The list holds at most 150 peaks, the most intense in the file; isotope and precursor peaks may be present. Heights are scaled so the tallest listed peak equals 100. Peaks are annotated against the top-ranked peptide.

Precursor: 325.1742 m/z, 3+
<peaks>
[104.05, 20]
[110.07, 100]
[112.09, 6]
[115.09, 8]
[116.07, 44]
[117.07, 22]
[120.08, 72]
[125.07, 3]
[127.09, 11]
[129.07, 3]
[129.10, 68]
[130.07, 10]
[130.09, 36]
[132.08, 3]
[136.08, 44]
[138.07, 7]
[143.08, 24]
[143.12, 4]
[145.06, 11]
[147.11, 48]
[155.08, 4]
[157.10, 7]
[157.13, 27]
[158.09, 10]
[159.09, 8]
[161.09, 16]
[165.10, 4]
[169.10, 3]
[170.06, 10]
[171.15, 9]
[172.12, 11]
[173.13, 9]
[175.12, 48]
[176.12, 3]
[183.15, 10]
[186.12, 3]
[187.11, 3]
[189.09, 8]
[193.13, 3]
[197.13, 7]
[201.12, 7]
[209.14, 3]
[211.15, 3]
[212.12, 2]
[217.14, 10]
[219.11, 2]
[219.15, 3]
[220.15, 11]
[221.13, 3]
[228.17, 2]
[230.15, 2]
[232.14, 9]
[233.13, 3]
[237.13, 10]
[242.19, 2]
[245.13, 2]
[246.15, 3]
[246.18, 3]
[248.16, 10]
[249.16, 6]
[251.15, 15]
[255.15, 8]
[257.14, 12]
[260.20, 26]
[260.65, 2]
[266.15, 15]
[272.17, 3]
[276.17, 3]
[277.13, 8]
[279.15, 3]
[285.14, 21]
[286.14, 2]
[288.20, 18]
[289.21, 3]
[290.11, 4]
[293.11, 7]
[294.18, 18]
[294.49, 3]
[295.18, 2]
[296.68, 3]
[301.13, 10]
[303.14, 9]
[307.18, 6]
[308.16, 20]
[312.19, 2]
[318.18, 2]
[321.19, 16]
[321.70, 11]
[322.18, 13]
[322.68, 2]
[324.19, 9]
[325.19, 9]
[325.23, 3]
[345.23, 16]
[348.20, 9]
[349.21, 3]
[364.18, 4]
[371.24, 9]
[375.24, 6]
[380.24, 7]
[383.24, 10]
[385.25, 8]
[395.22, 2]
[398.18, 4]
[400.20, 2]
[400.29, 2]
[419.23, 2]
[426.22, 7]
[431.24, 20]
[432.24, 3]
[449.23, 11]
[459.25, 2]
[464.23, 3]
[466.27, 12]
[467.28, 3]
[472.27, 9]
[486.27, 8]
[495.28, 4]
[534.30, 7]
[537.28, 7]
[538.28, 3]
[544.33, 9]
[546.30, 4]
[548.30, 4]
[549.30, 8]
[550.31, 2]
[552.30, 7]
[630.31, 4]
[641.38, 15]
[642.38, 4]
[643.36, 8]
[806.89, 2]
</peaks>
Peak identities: {"110.07": "immonium H", "117.07": "a2", "120.08": "immonium F", "129.10": "y1-H2O", "130.09": "y1-NH3", "145.06": "b2", "147.11": "y1", "276.17": "y2-H2O", "286.14": "internal-STP", "294.18": "y2", "321.19": "y5^2", "321.70": "y5^2 M+1", "348.20": "internal-PLH", "349.21": "internal-PLH M+1", "431.24": "y3", "432.24": "y3 M+1", "495.28": "internal-PLHF", "544.33": "y4", "641.38": "y5", "642.38": "y5 M+1"}
Peptide matches:
#1 GSSTPLHFK (99%)
PTMs: none | Elemental formula: C44H68N12O13 | Precursor mass error: -2.2 ppm | Explained intensity: 34% | Bonds covered: 6 of 8 | From protein: Eukaryotic translation initiation factor 2A (NCU06099, Q7S5I8) | Taxon: Neurospora crassa

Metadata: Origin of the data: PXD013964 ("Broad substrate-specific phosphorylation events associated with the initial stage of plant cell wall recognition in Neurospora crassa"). This sample is of Neurospora crassa origin. Experimental condition: strain: FGSC 2489; genotype: wild type; medium: Vogel's salts, pre-grown on 2% sucrose; treatment: D-xylose; dose: 2 mM; time: 2 minute. Protease: trypsin. Spectrometer: Q Exactive.